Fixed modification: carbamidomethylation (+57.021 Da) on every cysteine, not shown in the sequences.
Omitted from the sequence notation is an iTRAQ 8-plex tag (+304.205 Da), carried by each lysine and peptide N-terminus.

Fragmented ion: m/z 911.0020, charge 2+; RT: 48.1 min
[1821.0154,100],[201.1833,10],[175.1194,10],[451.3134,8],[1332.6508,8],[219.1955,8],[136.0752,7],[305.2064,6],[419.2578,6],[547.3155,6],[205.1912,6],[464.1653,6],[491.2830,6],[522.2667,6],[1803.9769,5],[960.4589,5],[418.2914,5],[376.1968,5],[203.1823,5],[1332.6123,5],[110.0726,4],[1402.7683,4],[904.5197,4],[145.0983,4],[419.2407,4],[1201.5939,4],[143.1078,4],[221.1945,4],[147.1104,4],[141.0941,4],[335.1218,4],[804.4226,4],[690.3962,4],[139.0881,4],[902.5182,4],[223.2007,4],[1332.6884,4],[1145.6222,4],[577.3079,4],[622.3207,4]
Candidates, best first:
1. NQEQLLTLASMLR 90%
Modified residues: only the fixed ones | Elemental formula: C71[13C]7H137N22[15N]O24S | Calculated monoisotopic mass: 1820.0133 Da | Explained intensity: 50% | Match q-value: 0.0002 | Protein: Heme binding protein 2 (HEBP2, A0ABI7X0X7) | Location: 151-163 | Order not shown by the fragments: E3-Q4, L6-T7, A9-S10, M11-L12
Peak identities: 175.1194 y1 | 419.2407 y3 | 577.3079 y5 | 690.3962 y6 | 904.5197 y8 | 419.2578 b1 | 547.3155 b2 | 804.4226 b4 | 1402.7683 b10 | 902.5182 prec-NH3^2 | 1821.0154 prec

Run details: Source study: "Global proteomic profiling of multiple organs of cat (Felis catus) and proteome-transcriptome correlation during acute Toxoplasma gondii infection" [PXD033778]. The material is from Felis catus. Tissue lysed in urea/thiourea, trypsin digestion, 8-plex iTRAQ labelling, SCX into 20 fractions, nanoLC on C18, TripleTOF 5600 data-dependent acquisition. Recorded for this sample: time: 7 days post-infection. The protease used was trypsin. The peptides were measured on TripleTOF 5600.